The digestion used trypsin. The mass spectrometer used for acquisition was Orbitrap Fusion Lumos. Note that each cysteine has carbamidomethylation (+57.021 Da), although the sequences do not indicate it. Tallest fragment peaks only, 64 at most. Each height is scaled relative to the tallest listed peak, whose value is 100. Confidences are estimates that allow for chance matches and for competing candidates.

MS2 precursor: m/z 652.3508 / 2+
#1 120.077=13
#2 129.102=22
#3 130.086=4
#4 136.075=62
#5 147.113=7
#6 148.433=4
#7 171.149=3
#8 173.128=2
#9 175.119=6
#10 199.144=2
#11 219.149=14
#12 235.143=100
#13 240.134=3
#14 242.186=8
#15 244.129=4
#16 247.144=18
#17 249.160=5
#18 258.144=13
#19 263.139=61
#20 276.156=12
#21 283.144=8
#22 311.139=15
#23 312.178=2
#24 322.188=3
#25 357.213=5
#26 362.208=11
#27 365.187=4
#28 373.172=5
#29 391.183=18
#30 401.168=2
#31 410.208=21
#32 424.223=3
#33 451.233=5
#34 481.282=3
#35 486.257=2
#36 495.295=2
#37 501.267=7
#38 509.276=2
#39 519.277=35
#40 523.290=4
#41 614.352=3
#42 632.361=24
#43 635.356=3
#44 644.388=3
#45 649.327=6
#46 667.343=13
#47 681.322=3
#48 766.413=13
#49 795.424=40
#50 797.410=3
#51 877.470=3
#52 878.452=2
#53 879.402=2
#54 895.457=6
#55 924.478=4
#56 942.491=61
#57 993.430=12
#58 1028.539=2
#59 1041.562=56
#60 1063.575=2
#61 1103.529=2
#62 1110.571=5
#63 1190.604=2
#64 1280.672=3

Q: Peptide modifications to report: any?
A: None to report.

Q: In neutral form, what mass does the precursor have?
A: Mass (neutral) 1302.687 Da, computed as (m/z − 1.00728) × 2.

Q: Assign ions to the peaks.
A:
y1-H2O: 129.102
y1-NH3: 130.086
imm(Y): 136.075
y1: 147.113
int. VV-CO: 171.149
int. VV: 199.144
int. VF-CO: 219.149
a2: 235.143
int. IK: 242.186
int. KD: 244.129
int. VF: 247.144
y2-H2O: 258.144
b2: 263.139
y2: 276.156
int. FY-CO: 283.144
int. FY: 311.139
int. IKD: 357.213
b3: 362.208
y3-H2O: 373.172
y3: 391.183
int. VFY: 410.208
int. FYI: 424.223
a4: 481.282
int. IKDE: 486.257
y4-H2O: 501.267
b4: 509.276
y4: 519.277
int. VFYI: 523.290
y5-H2O: 614.352
y5: 632.361
y6: 795.424
y7-H2O: 924.478
y7: 942.491
b8: 1028.539
y8: 1041.562

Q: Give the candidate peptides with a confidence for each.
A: YVVFYIKDEK (secure, 99%)

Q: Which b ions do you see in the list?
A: b2, b3, b4 and b8.